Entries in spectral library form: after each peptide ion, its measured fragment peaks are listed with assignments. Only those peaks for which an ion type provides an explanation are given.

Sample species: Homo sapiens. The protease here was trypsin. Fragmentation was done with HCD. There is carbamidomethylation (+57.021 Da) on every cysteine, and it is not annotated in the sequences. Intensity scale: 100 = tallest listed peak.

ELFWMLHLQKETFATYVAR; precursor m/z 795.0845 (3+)
- (110.072 18%) [imm. H]
- (120.082 66%) [imm. F]
- (136.076 4%) [imm. Y]
- (158.093 4%) [y1-NH3]
- (159.093 43%) [imm. W]
- (175.120 21%) [y1]
- (215.140 100%) [a2]
- (223.157 15%) [int. LH-CO]
- (225.124 20%) [b2-H2O]
- (229.131 6%) [y2-NH3]
- (242.151 6%) [int. LQ]
- (243.135 47%) [b2]
- (246.157 7%) [y2]
- (251.152 42%) [int. LH]
- (265.119 4%) [int. TY]
- (290.134 5%) [int. WM-CO]
- (306.162 17%) [int. FW-CO]
- (318.131 6%) [int. WM]
- (328.200 4%) [y3-NH3]
- (334.157 40%) [int. FW]
- (345.227 10%) [y3]
- (364.237 12%) [int. LHL]
- (372.194 7%) [b3-H2O]
- (379.211 7%) [int. HLQ]
- (382.193 24%) [int. MLH]
- (390.205 13%) [b3]
- (465.198 9%) [int. FWM]
- (492.298 5%) [int. LHLQ]
- (495.279 9%) [int. MLHL]
- (508.292 25%) [y4]
- (558.275 33%) [b4-H2O]
- (568.275 7%) [int. WMLH]
- (576.289 5%) [b4]
- (593.320 8%) [y10++]
- (609.339 55%) [y5]
- (648.346 5%) [y11-H2O++]
- (662.372 4%) [y6-H2O]
- (680.376 71%) [y6]
- (689.313 8%) [b5-H2O]
- (713.891 4%) [y12++]
- (714.390 5%) [y12++ isotope]
- (773.418 5%) [y13-H2O++]
- (773.916 7%) [y13-NH3++]
- (782.422 30%) [y13++]
- (827.443 56%) [y7]
- (838.966 15%) [y14++]
- (895.482 4%) [y15-H2O++]
- (904.487 20%) [y15++]
- (910.489 6%) [y8-H2O]
- (911.475 6%) [y8-NH3]
- (928.494 70%) [y8]
- (939.462 7%) [b7-H2O]
- (957.476 8%) [b7]
- (997.527 26%) [y16++]
- (1039.524 11%) [y9-H2O]
- (1052.544 5%) [b8-H2O]
- (1057.537 55%) [y9]
- (1062.553 4%) [y17-NH3++]
- (1070.564 5%) [b8]
- (1071.061 20%) [y17++]
- (1180.610 7%) [b9-H2O]
- (1185.632 30%) [y10]
- (1198.626 4%) [b9]
- (1295.680 9%) [y11-H2O]
- (1313.695 32%) [y11]
- (1426.775 20%) [y12]
- (1563.842 5%) [y13]
Reliability: 0.99

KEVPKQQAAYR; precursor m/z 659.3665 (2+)
- (101.107 3%) [a1]
- (175.119 4%) [y1]
- (226.155 4%) [int. PK]
- (240.134 14%) [b2-H2O]
- (258.145 3%) [b2]
- (329.218 3%) [a3]
- (339.203 16%) [b3-H2O]
- (357.212 33%) [b3]
- (432.735 3%) [y7++]
- (481.264 22%) [y8++]
- (530.799 17%) [y9++]
- (595.327 5%) [y10++]
- (608.323 3%) [y5]
- (650.863 12%) [p-NH3++]
- (736.368 5%) [y6]
- (864.469 3%) [y7]
- (961.518 100%) [y8]
- (1060.598 16%) [y9]
- (1189.640 3%) [y10]
- (1190.649 4%) [y10 isotope]
Reliability: 0.99

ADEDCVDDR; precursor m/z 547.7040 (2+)
- (84.045 14%) [imm. E-H2O]
- (88.040 10%) [imm. D]
- (102.055 40%) [imm. E]
- (112.087 4%) [imm. R-NH3]
- (133.043 12%) [imm. C(cam)]
- (158.092 2%) [y1-NH3]
- (159.076 57%) [a2]
- (169.060 2%) [b2-H2O]
- (175.119 49%) [y1]
- (187.071 100%) [b2]
- (217.082 17%) [int. DE-CO]
- (227.066 12%) [int. DE-H2O]
- (232.111 4%) [int. CV-CO]
- (245.076 34%) [int. DE]
- (260.105 4%) [int. CV]
- (273.118 2%) [y2-NH3]
- (276.064 4%) [int. DC]
- (288.118 4%) [a3]
- (290.145 77%) [y2]
- (298.103 7%) [b3-H2O]
- (316.113 13%) [b3]
- (332.638 8%) [y5++]
- (342.091 4%) [int. DED-H2O]
- (360.104 10%) [int. DED]
- (375.131 5%) [int. DCV]
- (387.163 2%) [y3-H2O]
- (388.144 2%) [y3-NH3]
- (405.171 78%) [y3]
- (413.129 6%) [b4-H2O]
- (431.137 9%) [b4]
- (445.669 1%) [y7-H2O++]
- (454.672 1%) [y7++]
- (503.185 2%) [y8-H2O++]
- (504.241 45%) [y4]
- (591.172 3%) [b5]
- (646.259 1%) [y5-H2O]
- (647.246 2%) [y5-NH3]
- (664.270 59%) [y5]
- (761.285 2%) [y6-H2O]
- (762.271 2%) [y6-NH3]
- (779.296 60%) [y6]
- (890.329 9%) [y7-H2O]
- (908.339 27%) [y7]
- (1023.357 5%) [y8]
Reliability: 0.99

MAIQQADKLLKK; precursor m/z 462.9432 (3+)
- (101.071 14%) [imm. Q]
- (104.053 100%) [imm. M]
- (129.102 54%) [y1-H2O]
- (130.086 14%) [y1-NH3]
- (147.113 18%) [y1]
- (175.089 50%) [a2]
- (203.085 25%) [b2]
- (275.207 6%) [y2]
- (501.372 5%) [y4]
- (527.321 24%) [y9-H2O++]
- (527.818 32%) [y9-NH3++]
- (536.326 10%) [y9++]
- (584.359 5%) [y10-NH3++]
- (592.873 27%) [y10++]
- (619.875 4%) [y11-NH3++]
- (620.380 5%) [y11-NH3++ isotope]
- (628.389 57%) [y11++]
- (744.485 4%) [y6]
- (815.526 5%) [y7]
Reliability: 0.99

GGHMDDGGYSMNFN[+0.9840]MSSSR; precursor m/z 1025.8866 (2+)
- (175.118 8%) [y1]
- (224.114 8%) [a3]
- (234.097 17%) [b3-H2O]
- (252.108 71%) [b3]
- (262.150 5%) [y2]
- (269.107 4%) [int. HM]
- (349.182 9%) [y3]
- (355.156 18%) [a4]
- (383.147 19%) [b4]
- (436.214 28%) [y4]
- (498.176 23%) [b5]
- (567.255 100%) [y5]
- (613.203 28%) [b6]
- (652.215 3%) [b7-H2O]
- (665.257 3%) [y6-NH3]
- (670.221 9%) [b7]
- (682.281 44%) [y6]
- (709.233 4%) [b8-H2O]
- (727.249 12%) [b8]
- (812.329 3%) [y7-NH3]
- (829.337 16%) [y7]
- (862.318 5%) [a9]
- (890.307 21%) [b9]
- (925.385 3%) [y8-H2O]
- (943.390 17%) [y8]
- (968.870 23%) [y17++]
- (977.329 4%) [b10]
- (1016.890 12%) [p-H2O++]
- (1017.378 18%) [p-NH3++]
- (1074.439 15%) [y9]
- (1090.371 5%) [b11-H2O]
- (1108.385 7%) [b11]
- (1161.466 24%) [y10]
- (1324.523 14%) [y11]
- (1369.508 14%) [b13]
- (1381.556 16%) [y12]
- (1438.574 31%) [y13]
- (1484.519 10%) [b14]
- (1553.590 19%) [y14]
- (1615.563 4%) [b15]
- (1668.614 35%) [y15]
- (1799.661 25%) [y16]
Reliability: 0.99